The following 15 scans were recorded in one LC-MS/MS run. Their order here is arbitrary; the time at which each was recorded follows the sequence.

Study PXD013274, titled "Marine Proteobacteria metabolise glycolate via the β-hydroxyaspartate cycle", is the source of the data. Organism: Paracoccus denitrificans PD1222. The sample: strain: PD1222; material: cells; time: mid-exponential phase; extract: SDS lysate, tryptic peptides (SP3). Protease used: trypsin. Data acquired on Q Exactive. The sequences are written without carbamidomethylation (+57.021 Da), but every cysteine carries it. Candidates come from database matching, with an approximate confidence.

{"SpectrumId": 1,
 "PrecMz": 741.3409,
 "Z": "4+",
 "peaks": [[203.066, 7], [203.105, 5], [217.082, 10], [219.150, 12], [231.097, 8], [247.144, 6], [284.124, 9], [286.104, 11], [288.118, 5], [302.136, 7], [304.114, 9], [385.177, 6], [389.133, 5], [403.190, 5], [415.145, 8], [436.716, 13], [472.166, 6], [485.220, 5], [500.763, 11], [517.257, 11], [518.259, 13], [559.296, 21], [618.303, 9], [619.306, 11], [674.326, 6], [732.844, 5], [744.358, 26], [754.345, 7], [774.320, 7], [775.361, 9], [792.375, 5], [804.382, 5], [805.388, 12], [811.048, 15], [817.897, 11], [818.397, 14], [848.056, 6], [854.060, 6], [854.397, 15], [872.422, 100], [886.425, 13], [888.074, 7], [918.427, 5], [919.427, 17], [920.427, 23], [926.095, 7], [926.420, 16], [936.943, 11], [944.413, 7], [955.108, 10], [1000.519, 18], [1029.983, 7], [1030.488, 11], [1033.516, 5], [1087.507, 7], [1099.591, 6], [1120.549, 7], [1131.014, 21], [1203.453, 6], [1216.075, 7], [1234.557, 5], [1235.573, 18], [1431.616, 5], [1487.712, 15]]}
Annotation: {"559.30": "y5", "674.33": "y6 +D", "775.36": "y7 +T", "872.42": "y8 +P", "436.72": "y8++", "1000.52": "y9 +K", "500.76": "y9++", "1099.59": "y10 +V", "1487.71": "y13 +PCM", "744.36": "y13++", "817.90": "y14++ +F", "886.43": "y15++ +H", "936.94": "y16++ +T", "1029.98": "y17++ +W", "1087.51": "y18++ +D", "1131.01": "y19++ +S", "754.35": "y19+++", "1216.08": "y21++ +GL", "811.05": "y21+++", "854.06": "y22+++ +E", "926.10": "y24+++ +DT", "955.11": "y25+++ +S", "302.14": "b3 +VSD", "403.19": "b4 +T", "854.40": "y8-H2O", "284.12": "b3-H2O", "385.18": "b4-H2O", "203.07": "int(SD)", "203.11": "int(TE-CO)", "217.08": "int(DT)", "231.10": "int(TE)", "286.10": "int(SDT-H2O)", "288.12": "int(TEG)", "304.11": "int(SDT)", "389.13": "int(PCM)", "818.40": "y14++ isotope", "1030.49": "y17++ isotope"}
Top candidate: VSDTEGLSDWTHFPCMVKPTDAQGQR
Chance of being right: 99%
Likely interfering peptide: VFDSLNWTPNMR (2+), giving b2 247.14, y4 517.26, y5 618.30, y6 804.38, y7 918.43
tR = 81.1 min

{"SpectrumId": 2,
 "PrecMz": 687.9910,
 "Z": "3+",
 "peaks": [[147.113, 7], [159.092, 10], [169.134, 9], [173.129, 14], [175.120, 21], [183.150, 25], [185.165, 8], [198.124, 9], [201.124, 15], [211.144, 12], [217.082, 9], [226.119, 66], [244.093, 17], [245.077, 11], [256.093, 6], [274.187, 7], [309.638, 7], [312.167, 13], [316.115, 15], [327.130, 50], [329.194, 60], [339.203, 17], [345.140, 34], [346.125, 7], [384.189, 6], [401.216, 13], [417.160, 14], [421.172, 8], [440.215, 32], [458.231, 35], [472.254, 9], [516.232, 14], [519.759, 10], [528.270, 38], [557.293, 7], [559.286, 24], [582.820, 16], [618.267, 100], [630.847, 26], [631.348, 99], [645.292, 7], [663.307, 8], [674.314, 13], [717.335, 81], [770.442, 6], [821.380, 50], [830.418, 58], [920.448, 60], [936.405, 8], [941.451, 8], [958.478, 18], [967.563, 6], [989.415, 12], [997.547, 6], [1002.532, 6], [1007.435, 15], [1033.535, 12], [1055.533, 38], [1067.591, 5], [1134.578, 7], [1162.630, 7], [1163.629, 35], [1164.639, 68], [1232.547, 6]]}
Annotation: {"175.12": "y1 +R", "329.19": "y3 +PG", "618.27": "y5 +CE", "309.64": "y5++", "717.34": "y6 +V", "830.42": "y7 +L", "958.48": "y8 +Q", "1055.53": "y9 +P", "528.27": "y9++", "201.12": "b2 +VT", "516.23": "b5 +DEA", "663.31": "b6 +F", "936.41": "b9 +GTD", "1007.44": "b10 +A", "1232.55": "b12 +PQ", "312.17": "y3-NH3", "941.45": "y8-NH3", "519.76": "y9-NH3++", "645.29": "b6-H2O", "989.42": "b10-H2O", "173.13": "a2", "198.12": "int(PQ-CO)", "217.08": "int(TD)", "226.12": "int(PQ)", "245.08": "int(DE)", "316.12": "int(DEA)", "339.20": "int(PQL)", "345.14": "int(GTDA)", "346.13": "int(TDE)", "417.16": "int(TDEA)", "421.17": "int(FGTD)"}
Top candidate: VTDEAFGTDAPQLVCEPGR
Chance of being right: 99%
tR = 66.2 min

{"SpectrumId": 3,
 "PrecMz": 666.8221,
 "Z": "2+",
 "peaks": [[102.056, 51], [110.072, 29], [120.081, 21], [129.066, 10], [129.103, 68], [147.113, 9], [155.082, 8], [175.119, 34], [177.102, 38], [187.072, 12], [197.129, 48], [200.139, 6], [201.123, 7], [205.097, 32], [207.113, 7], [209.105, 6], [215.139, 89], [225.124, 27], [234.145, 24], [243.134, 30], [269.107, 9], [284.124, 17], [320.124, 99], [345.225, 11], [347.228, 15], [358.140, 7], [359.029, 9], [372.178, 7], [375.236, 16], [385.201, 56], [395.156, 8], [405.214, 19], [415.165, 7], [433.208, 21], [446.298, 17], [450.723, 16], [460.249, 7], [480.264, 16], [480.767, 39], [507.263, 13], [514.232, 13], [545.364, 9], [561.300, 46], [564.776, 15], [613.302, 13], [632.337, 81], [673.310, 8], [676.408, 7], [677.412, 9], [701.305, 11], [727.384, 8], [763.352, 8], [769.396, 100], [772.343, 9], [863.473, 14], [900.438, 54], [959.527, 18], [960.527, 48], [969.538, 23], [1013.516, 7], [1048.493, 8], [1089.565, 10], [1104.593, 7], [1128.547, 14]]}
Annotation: {"175.12": "y1 +R", "375.24": "y3 +SI", "561.30": "y5 +GE", "632.34": "y6 +A", "769.40": "y7 +H", "385.20": "y7++", "900.44": "y8 +M", "450.72": "y8++", "1013.52": "y9 +L", "507.26": "y9++", "1128.55": "y10 +D", "564.78": "y10++", "205.10": "b2 +GF", "320.12": "b3 +D", "433.21": "b4 +L", "701.31": "b6 +MH", "772.34": "b7 +A", "177.10": "a2", "405.21": "a4", "673.31": "a6", "129.07": "int(AG)", "187.07": "int(GE)", "201.12": "int(SI)", "209.11": "int(HA)", "269.11": "int(MH)", "102.06": "imm E", "110.07": "imm H", "120.08": "imm F"}
Top candidate: GFDLMHAGESIR
Chance of being right: 99%
Likely interfering peptide: EIEPGEMVVISK (2+), giving y1 147.11, y2 234.15, b2 243.13, y3 347.23, b3 372.18, y4 446.30, y5 545.36, y6 676.41, y9 959.53
tR = 63.2 min

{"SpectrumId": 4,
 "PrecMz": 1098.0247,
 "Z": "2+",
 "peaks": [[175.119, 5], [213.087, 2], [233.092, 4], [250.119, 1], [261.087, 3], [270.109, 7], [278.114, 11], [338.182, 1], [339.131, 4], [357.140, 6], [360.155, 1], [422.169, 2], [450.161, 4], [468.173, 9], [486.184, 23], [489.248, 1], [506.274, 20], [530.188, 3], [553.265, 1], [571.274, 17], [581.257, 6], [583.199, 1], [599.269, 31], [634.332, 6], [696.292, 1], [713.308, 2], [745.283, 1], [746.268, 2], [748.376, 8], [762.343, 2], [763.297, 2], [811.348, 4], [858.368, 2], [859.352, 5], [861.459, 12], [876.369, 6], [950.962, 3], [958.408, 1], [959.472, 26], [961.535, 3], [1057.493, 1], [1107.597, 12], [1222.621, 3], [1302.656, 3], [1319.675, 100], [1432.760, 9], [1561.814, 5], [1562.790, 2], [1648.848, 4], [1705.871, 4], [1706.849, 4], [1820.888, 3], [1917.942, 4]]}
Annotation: {"175.12": "y1 +R", "338.18": "y2 +Y", "506.27": "y4 +PA", "634.33": "y5 +Q", "748.38": "y6 +N", "861.46": "y7 +L", "1107.60": "y9 +FV", "1222.62": "y10 +D", "1319.68": "y11 +P", "1432.76": "y12 +I", "1561.81": "y13 +E", "1648.85": "y14 +S", "1705.87": "y15 +G", "1820.89": "y16 +D", "1917.94": "y17 +P", "959.47": "y17++", "278.11": "b2 +YN", "763.30": "b7", "876.37": "b8 +I", "489.25": "y4-NH3", "1302.66": "y11-NH3", "950.96": "y17-NH3++", "261.09": "b2-NH3", "530.19": "b5-NH3", "745.28": "b7-H2O", "746.27": "b7-NH3", "858.37": "b8-H2O", "859.35": "b8-NH3", "250.12": "a2", "213.09": "int(PD)", "270.11": "int(PDG)", "357.14": "int(PDGS)", "360.16": "int(PDF)", "486.18": "int(PDGSE)", "599.27": "int(PDGSEI)"}
Top candidate: YNPDGSEIPDFVLNQPAYR
Chance of being right: 99%
tR = 91.3 min

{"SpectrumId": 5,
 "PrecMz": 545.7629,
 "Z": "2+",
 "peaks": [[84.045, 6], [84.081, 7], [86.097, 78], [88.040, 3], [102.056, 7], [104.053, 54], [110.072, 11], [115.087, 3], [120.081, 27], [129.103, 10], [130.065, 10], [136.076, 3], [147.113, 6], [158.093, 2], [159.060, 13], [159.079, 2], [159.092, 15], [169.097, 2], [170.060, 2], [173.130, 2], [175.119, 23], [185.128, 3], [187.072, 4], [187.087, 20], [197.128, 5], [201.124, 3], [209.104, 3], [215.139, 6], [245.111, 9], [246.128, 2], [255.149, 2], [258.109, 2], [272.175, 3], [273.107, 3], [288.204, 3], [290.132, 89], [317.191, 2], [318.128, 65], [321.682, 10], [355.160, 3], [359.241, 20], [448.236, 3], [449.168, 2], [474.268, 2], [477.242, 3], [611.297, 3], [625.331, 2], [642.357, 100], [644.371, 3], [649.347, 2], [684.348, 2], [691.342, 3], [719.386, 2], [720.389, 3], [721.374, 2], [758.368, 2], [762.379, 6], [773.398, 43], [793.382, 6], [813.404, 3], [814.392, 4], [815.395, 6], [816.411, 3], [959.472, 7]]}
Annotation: {"175.12": "y1 +R", "288.20": "y2 +L", "359.24": "y3 +A", "474.27": "y4 +D", "642.36": "y6 +PA", "321.68": "y6++", "773.40": "y7 +M", "959.47": "y8 +W", "318.13": "b2 +MW", "449.17": "b3 +M", "158.09": "y1-NH3", "625.33": "y6-NH3", "290.13": "a2", "169.10": "int(PA)", "185.13": "int(AL)", "187.07": "int(AD)", "258.11": "int(ADA)", "355.16": "int(PADA)", "86.10": "imm L/I", "88.04": "imm D", "104.05": "imm M", "159.09": "imm W"}
Top candidate: MWMPADALR
Chance of being right: 99%
tR = 79.7 min

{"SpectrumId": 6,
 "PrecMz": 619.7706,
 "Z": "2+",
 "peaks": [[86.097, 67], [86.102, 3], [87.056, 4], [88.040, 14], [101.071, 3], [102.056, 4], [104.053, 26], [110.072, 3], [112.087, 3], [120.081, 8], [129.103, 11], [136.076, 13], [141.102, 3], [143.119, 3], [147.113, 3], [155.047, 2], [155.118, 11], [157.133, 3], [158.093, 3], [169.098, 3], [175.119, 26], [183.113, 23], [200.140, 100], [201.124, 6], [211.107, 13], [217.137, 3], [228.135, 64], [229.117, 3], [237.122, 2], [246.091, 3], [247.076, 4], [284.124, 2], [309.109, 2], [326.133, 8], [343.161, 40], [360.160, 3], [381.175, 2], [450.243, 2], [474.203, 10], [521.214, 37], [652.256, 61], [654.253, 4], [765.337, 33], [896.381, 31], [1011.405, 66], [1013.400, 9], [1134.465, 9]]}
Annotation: {"175.12": "y1 +R", "521.21": "y4 +GCE", "652.26": "y5 +M", "765.34": "y6 +I", "896.38": "y7 +M", "1011.41": "y8 +D", "228.14": "b2 +NL", "343.16": "b3 +D", "474.20": "b4 +M", "158.09": "y1-NH3", "211.11": "b2-NH3", "326.13": "b3-NH3", "87.06": "a1", "200.14": "a2", "201.12": "int(LD-CO)", "229.12": "int(LD)", "247.08": "int(DM)", "360.16": "int(LDM)", "86.10": "imm L/I", "88.04": "imm D", "102.06": "imm E", "104.05": "imm M", "112.09": "imm R-NH3"}
Top candidate: NLDMIMGCER
Chance of being right: 99%
tR = 57.4 min

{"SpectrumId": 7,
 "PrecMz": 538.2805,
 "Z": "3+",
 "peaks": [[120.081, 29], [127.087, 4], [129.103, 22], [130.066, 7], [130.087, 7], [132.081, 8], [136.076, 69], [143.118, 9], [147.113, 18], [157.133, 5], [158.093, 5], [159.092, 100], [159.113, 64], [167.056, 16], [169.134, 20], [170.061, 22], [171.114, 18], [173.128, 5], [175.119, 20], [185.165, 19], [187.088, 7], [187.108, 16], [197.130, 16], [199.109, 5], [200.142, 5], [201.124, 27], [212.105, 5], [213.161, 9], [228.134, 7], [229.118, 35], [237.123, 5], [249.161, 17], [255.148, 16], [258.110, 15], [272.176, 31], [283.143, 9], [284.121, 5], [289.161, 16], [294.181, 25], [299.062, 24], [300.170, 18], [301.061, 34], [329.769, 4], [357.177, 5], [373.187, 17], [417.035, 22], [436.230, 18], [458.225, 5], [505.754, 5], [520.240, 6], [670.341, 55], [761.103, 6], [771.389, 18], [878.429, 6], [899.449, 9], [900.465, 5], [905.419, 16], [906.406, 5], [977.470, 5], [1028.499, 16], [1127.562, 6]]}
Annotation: {"175.12": "y1 +R", "289.16": "y3 +GG", "436.23": "y4 +F", "670.34": "y6 +PH", "771.39": "y7 +T", "899.45": "y8 +Q", "1028.50": "y9 +E", "1127.56": "y10 +V", "187.11": "b2 +SV", "373.19": "b3 +W", "158.09": "y1-NH3", "159.11": "a2", "357.18": "int(VEQ)", "458.23": "int(VEQT)", "120.08": "imm F", "159.09": "imm W"}
Top candidate: SVWLVEQTPHFGGR
Chance of being right: 99%
tR = 72.1 min

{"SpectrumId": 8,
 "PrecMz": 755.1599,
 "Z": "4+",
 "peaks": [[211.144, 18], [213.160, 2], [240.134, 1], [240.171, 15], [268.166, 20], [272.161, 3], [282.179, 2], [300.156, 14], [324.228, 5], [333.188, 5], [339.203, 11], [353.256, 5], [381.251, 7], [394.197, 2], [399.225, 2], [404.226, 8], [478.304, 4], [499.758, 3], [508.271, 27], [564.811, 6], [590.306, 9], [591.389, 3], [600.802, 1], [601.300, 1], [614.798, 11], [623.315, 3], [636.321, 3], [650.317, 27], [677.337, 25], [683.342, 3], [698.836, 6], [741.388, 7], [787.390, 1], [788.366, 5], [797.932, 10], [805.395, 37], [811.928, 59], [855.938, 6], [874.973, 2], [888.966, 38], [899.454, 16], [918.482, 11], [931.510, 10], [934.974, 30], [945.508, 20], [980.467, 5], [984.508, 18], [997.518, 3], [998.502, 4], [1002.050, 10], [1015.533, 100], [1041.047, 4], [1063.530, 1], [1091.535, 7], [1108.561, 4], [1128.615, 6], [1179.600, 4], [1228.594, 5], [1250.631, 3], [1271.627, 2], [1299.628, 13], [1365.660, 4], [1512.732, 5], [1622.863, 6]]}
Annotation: {"333.19": "y3 +GTR", "404.23": "y4 +A", "590.31": "y5 +W", "677.34": "y6 +S", "805.40": "y7 +Q", "918.48": "y8 +I", "1015.53": "y9 +P", "508.27": "y9++", "1128.62": "y10 +L", "564.81": "y10++", "1091.54": "b10", "1228.59": "b11 +H", "614.80": "b11++", "1299.63": "b12 +A", "650.32": "b12++", "1622.86": "b15 +PII", "811.93": "b15++", "888.97": "b17++ +PG", "945.51": "b18++ +I", "1002.05": "b19++ +L", "787.39": "y7-H2O", "788.37": "y7-NH3", "394.20": "y7-H2O++", "997.52": "y9-H2O", "998.50": "y9-NH3", "499.76": "y9-NH3++", "1063.53": "a10", "1271.63": "a12", "211.14": "int(PI)", "268.17": "int(IPG)", "282.18": "int(API)", "324.23": "int(PII)", "339.20": "int(PIQ)", "381.25": "int(IIPG)", "478.30": "int(PIIPG)", "591.39": "int(PIIPGI)"}
Top candidate: FRDSCLAAGIHAPIIPGILPIQSWAGTR
Chance of being right: 99%
tR = 116.4 min

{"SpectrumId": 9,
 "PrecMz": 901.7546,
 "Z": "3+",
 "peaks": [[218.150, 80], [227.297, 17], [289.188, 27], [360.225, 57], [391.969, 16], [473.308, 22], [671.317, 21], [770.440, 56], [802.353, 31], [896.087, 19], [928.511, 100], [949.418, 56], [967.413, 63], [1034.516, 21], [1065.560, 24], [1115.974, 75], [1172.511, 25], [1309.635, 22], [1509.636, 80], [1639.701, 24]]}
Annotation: {"218.15": "y2 +AK", "289.19": "y3 +A", "360.23": "y4 +A", "473.31": "y5 +L", "770.44": "y8 +PAE", "928.51": "y10 +GT", "1065.56": "y11 +H", "1309.64": "y13 +DE", "671.32": "b6", "802.35": "b7 +M", "949.42": "b8 +F", "1509.64": "b13", "967.41": "b17++", "1115.97": "b20++ +PAE", "1172.51": "b21++ +L", "896.09": "p-NH3+++"}
Top candidate: GRDNEVMFICATDEHGTPAELAAAK
Chance of being right: 99%
tR = 65.7 min

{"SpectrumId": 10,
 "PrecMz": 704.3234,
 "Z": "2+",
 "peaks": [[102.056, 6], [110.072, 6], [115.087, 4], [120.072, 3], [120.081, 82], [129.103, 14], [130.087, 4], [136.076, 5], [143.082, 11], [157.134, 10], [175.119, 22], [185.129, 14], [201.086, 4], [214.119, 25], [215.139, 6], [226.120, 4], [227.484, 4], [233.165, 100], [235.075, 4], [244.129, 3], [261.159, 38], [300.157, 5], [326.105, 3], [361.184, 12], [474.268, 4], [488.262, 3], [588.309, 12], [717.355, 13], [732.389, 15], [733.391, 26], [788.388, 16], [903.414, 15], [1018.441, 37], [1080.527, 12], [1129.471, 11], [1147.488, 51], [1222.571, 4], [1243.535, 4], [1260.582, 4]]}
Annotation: {"175.12": "y1 +R", "361.18": "y3 +GE", "474.27": "y4 +L", "588.31": "y5 +N", "717.36": "y6 +E", "788.39": "y7 +A", "903.41": "y8 +D", "1018.44": "y9 +D", "1147.49": "y10 +E", "1260.58": "y11 +L", "261.16": "b2 +FL", "1129.47": "y10-H2O", "1243.54": "y11-NH3", "233.17": "a2", "201.09": "int(AE)", "300.16": "int(LGE)", "102.06": "imm E", "120.08": "imm F"}
Top candidate: FLEDDAENLGER
Chance of being right: 99%
tR = 46.6 min

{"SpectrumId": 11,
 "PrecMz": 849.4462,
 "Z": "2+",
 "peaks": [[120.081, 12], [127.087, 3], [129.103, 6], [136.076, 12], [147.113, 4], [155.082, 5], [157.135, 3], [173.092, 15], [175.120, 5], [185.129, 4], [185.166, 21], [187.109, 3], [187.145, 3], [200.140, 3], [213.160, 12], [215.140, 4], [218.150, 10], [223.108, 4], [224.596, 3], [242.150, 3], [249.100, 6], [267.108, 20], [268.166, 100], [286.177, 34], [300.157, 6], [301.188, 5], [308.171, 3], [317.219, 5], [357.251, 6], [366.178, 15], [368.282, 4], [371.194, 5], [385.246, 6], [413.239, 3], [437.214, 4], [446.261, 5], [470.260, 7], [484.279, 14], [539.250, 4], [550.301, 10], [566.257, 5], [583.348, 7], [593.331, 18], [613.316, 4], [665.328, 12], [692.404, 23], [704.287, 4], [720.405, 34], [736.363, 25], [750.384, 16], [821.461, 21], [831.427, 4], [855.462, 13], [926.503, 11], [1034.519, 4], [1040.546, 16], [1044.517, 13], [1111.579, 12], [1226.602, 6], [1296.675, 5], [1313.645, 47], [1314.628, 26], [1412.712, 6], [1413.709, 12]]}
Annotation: {"147.11": "y1 +K", "218.15": "y2 +A", "317.22": "y3 +V", "446.26": "y4 +E", "593.33": "y5 +F", "692.40": "y6 +V", "855.46": "y7 +Y", "926.50": "y8 +A", "1040.55": "y9 +N", "1111.58": "y10 +A", "1226.60": "y11 +D", "1313.65": "y12 +S", "1412.71": "y13 +V", "173.09": "b2 +AT", "286.18": "b3 +L", "385.25": "b4 +V", "129.10": "y1-H2O", "200.14": "y2-H2O", "155.08": "b2-H2O", "268.17": "b3-H2O", "357.25": "a4", "185.17": "int(LV-CO)", "187.11": "int(VS)", "187.15": "int(TL-CO)", "213.16": "int(LV)", "215.14": "int(TL)", "300.16": "int(EVA)", "539.25": "int(YVFE)", "120.08": "imm F", "136.08": "imm Y"}
Top candidate: ATLVSDANAYVFEVAK
Chance of being right: 90%
tR = 98.5 min

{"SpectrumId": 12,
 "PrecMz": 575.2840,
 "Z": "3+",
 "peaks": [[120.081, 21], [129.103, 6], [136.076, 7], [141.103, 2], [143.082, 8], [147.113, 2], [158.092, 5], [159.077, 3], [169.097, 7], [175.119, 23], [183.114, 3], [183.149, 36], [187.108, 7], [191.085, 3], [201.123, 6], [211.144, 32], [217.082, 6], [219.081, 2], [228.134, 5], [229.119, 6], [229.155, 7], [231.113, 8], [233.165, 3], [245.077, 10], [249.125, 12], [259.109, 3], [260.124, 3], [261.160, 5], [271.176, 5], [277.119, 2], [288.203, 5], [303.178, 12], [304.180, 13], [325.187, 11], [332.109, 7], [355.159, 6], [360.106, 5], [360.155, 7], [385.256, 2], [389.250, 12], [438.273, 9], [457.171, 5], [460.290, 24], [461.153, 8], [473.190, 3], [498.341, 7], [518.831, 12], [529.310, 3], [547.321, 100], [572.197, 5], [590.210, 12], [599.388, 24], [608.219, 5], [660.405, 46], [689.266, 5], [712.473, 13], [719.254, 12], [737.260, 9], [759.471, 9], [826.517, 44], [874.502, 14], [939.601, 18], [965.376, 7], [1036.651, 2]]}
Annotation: {"175.12": "y1 +R", "288.20": "y2 +L", "389.25": "y3 +T", "460.29": "y4 +A", "547.32": "y5 +S", "660.41": "y6 +I", "759.47": "y7 +V", "874.50": "y8 +D", "277.12": "b2 +EF", "608.22": "b5 +TDD", "737.26": "b6 +E", "965.38": "b8 +ID", "158.09": "y1-NH3", "271.18": "y2-NH3", "529.31": "y5-H2O", "259.11": "b2-H2O", "360.16": "b3-H2O", "590.21": "b5-H2O", "719.25": "b6-H2O", "249.13": "a2", "159.08": "int(SA)", "183.11": "int(IS-H2O)", "201.12": "int(IS)", "217.08": "int(TD)", "229.12": "int(ID)", "245.08": "int(DE)", "260.12": "int(SAT)", "332.11": "int(TDD)", "360.11": "int(DDE)", "461.15": "int(TDDE)", "473.19": "int(DDEI)", "120.08": "imm F"}
Top candidate: EFTDDEIDVISATLR
Chance of being right: 99%
tR = 100.5 min

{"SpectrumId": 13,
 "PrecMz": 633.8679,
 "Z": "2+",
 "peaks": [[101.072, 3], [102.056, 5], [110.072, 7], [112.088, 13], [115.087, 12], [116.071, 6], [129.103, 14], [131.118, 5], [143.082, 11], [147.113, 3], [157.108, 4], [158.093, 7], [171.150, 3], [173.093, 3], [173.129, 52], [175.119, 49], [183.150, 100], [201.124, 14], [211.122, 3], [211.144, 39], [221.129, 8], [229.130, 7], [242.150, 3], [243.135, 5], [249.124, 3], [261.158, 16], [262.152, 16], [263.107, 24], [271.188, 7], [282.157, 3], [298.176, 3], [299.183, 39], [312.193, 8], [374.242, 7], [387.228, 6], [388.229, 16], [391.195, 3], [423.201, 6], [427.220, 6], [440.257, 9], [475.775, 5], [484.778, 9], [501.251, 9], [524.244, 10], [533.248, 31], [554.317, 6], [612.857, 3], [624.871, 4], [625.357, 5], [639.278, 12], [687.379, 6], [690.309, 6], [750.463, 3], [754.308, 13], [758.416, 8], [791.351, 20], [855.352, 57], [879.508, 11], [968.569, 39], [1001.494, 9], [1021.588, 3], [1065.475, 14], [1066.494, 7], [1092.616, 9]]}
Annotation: {"175.12": "y1 +R", "388.23": "y4 +AAA", "687.38": "y7 +GIE", "758.42": "y8 +A", "484.78": "y10++ +PL", "143.08": "b2 +AA", "299.18": "b3 +R", "750.46": "b8", "879.51": "b9 +E", "440.26": "b9++", "475.78": "b10++ +A", "1021.59": "b11 +A", "1092.62": "b12 +A", "157.11": "y1-H2O", "158.09": "y1-NH3", "229.13": "y2-NH3", "554.32": "y11-NH3++", "282.16": "b3-NH3", "115.09": "a2", "271.19": "a3", "625.36": "p-NH3++", "242.15": "int(LAG)", "102.06": "imm E", "112.09": "imm R-NH3"}
Top candidate: AARPLAGIEAAAR
Chance of being right: 99%
Likely interfering peptide: SLPITDTDM[Oxidation]TR (2+), giving b2 201.12, b3 298.18, y3 423.20, y5 639.28, y6 754.31, y7 855.35
tR = 36.6 min

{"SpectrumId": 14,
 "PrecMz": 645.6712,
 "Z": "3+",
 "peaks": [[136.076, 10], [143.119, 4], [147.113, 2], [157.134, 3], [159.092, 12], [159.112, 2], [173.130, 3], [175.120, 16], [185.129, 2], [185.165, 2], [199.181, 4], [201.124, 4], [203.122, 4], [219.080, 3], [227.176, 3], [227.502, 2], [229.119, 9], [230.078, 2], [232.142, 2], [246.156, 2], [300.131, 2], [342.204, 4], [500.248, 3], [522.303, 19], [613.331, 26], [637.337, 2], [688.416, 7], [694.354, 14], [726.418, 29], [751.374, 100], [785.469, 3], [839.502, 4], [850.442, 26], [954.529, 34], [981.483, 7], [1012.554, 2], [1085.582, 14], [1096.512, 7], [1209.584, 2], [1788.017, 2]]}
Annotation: {"175.12": "y1 +R", "246.16": "y2 +A", "522.30": "y4 +YI", "637.34": "y5 +D", "694.35": "y6 +G", "751.37": "y7 +G", "850.44": "y8 +V", "981.48": "y9 +M", "1096.51": "y10 +D", "1209.58": "y11 +L", "500.25": "b6", "613.33": "b7 +L", "726.42": "b8 +I", "839.50": "b9 +L", "954.53": "b10 +D", "1085.58": "b11 +M", "157.13": "int(IA-CO)", "185.13": "int(IA)", "199.18": "int(LI-CO)", "201.12": "int(DL-CO)", "227.18": "int(LI)", "229.12": "int(DL)", "230.08": "int(GGD)", "342.20": "int(DLI)", "136.08": "imm Y"}
Top candidate: KAGGADLILDMVGGDYIAR
Chance of being right: 99%
tR = 104.9 min

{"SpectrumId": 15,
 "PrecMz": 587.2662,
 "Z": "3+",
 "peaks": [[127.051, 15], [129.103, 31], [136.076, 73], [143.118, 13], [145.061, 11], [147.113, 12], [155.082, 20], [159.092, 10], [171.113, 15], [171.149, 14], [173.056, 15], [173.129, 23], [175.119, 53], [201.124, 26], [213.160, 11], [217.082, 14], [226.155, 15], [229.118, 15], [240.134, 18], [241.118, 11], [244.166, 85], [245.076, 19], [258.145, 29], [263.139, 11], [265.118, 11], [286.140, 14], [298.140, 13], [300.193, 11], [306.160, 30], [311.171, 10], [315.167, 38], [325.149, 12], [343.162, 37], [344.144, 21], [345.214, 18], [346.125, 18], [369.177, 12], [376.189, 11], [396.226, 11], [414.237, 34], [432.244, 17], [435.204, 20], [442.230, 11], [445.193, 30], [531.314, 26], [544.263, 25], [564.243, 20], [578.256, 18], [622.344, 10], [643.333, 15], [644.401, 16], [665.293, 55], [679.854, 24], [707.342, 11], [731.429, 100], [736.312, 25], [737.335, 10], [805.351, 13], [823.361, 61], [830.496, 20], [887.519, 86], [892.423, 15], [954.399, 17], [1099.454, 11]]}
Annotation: {"175.12": "y1 +R", "306.16": "y2 +M", "435.20": "y3 +E", "564.24": "y4 +E", "665.29": "y5 +T", "823.36": "y7 +SA", "954.40": "y8 +M", "201.12": "b2 +VT", "445.19": "b4 +DE", "544.26": "b5 +V", "643.33": "b6 +V", "805.35": "y7-H2O", "1099.45": "y9-H2O", "298.14": "b3-H2O", "173.13": "a2", "344.14": "int(DEV)", "346.13": "int(TDE)", "136.08": "imm Y"}
Top candidate: VTDEVVYMSATEEMR
Chance of being right: 99%
tR = 65.9 min